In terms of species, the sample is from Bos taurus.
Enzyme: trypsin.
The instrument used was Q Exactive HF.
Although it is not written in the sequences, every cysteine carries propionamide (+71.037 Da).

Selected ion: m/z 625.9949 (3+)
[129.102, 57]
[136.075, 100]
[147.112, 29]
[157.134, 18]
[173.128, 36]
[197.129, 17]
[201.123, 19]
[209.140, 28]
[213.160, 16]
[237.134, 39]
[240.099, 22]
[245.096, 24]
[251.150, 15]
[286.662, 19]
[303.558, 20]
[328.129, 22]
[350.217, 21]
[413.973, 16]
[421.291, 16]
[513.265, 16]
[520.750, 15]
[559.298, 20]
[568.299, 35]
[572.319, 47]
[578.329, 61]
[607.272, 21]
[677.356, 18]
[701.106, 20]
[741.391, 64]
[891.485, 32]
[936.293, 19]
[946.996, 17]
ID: HVLVEYPM[+15.9949]TLSW[+15.9949]VAAK (0.35); or another sequence or form (0.65)
Neutral mass: 1874.963 Da
Peak annotations: {"129.102": "y1-18", "136.075": "Imm-Y", "147.112": "y1", "201.123": "y2-17", "209.140": "a2", "213.160": "int. VL", "237.134": "b2", "245.096": "int. PM[+15.9949]", "350.217": "b3", "568.299": "y10^2", "578.329": "b5", "677.356": "y6", "741.391": "b6", "891.485": "y8"}